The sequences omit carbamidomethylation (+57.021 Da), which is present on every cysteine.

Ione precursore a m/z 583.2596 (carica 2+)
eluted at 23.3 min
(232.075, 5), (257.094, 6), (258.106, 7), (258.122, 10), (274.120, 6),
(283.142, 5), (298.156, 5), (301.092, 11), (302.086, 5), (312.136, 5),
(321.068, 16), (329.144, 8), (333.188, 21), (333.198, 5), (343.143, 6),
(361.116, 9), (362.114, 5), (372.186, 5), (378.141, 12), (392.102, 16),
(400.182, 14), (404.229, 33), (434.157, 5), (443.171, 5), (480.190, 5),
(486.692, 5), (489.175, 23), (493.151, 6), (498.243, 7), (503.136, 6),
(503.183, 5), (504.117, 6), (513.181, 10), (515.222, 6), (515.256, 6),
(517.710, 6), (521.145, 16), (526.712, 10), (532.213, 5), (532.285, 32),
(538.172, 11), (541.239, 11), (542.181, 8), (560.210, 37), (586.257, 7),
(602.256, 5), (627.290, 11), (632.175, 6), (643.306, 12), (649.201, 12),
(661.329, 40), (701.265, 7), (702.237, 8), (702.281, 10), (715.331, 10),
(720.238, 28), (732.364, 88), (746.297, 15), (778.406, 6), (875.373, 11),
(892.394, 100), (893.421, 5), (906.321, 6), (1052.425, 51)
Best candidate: ICCAEQAWK
Confidence in the match: 80%
Other candidates: LCCAEQAWK - 20%
Measured neutral mass: 1164.505 Da
Ion assignments (top candidate): 232.08 -> int. CA, 258.11 -> int. EQ, 258.12 -> int. AW, 274.12 -> b(2), 321.07 -> int. CC, 329.14 -> int. AEQ, 333.19 -> y(2), 361.12 -> int. CAE, 392.10 -> int. CCA, 400.18 -> int. AEQA, 404.23 -> y(3), 434.16 -> b(3), 489.18 -> int. CAEQ, 515.22 -> int. EQAW, 515.26 -> y(4)-NH3, 517.71 -> y(8)-H2O(2+), 521.15 -> int. CCAE, 526.71 -> y(8)(2+), 532.29 -> y(4), 661.33 -> y(5), 715.33 -> y(6)-NH3, 732.36 -> y(6), 875.37 -> y(7)-NH3, 892.39 -> y(7), 1052.43 -> y(8)

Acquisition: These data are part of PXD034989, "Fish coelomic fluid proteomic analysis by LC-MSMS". Digestion protease: trypsin. Note that the instrument was timsTOF Pro.